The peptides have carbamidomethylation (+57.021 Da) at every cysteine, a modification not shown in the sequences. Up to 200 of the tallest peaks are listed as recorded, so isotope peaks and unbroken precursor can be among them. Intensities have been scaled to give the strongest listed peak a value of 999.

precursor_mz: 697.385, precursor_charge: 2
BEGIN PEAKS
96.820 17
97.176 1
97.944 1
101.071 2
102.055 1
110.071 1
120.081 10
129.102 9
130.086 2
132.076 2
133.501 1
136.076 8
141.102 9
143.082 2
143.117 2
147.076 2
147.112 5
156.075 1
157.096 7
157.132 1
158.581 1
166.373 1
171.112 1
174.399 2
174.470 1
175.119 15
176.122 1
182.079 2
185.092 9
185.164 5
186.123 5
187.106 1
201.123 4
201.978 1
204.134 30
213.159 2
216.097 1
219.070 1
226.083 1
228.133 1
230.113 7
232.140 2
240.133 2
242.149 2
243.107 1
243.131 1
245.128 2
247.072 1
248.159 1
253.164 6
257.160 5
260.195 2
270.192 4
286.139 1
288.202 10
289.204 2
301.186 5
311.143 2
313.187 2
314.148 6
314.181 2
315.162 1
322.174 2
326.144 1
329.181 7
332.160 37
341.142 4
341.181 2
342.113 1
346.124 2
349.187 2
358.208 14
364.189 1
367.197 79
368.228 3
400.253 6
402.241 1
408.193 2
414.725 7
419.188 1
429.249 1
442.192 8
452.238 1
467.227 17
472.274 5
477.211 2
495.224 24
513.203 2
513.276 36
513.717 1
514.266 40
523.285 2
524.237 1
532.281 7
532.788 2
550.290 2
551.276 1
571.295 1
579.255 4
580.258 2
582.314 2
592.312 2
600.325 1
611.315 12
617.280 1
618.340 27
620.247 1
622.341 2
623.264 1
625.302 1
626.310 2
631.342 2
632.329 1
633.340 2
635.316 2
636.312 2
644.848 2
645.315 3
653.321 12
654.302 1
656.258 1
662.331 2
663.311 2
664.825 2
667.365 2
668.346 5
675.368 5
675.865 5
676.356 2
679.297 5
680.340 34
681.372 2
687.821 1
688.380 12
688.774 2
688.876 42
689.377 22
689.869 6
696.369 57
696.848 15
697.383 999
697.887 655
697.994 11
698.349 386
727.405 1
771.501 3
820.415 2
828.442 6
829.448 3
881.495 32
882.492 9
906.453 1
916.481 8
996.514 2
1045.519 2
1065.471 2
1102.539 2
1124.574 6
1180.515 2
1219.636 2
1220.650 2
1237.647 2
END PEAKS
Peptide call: LRQDGHLTAAVGR, probability 0.90
Explained intensity: 62% | Cleavages seen: 7 of 12 | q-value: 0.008 | Measured neutral mass: 1392.755 Da
Assigned peaks: Q immonium 101.07, H immonium 110.07, y1 175.12, y1 isotope 176.12, int(AVG) 228.13, y2 232.14, int(AAV) 242.15, b2-NH3 253.16, b2 270.19, y3-NH3 314.18, y4 402.24, b8-H2O²⁺ 452.24, b4 513.28, b10-H2O²⁺ 523.29, b10²⁺ 532.28, b10²⁺ isotope 532.79, y12-NH3²⁺ 632.33, p-H2O²⁺ 688.38, p-NH3²⁺ 688.88, p-NH3²⁺ isotope 689.38, p²⁺ 697.38, p²⁺ isotope 697.89, y9 881.50, y9 isotope 882.49, y10 996.51, y11 1124.57, b12 1219.64

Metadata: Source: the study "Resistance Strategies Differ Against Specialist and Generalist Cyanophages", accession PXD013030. Experimental condition: organism: Synechococcus; treatment: cyanophage infection. The peptides come from proteins digested with trypsin. Setup: Q Exactive, HCD.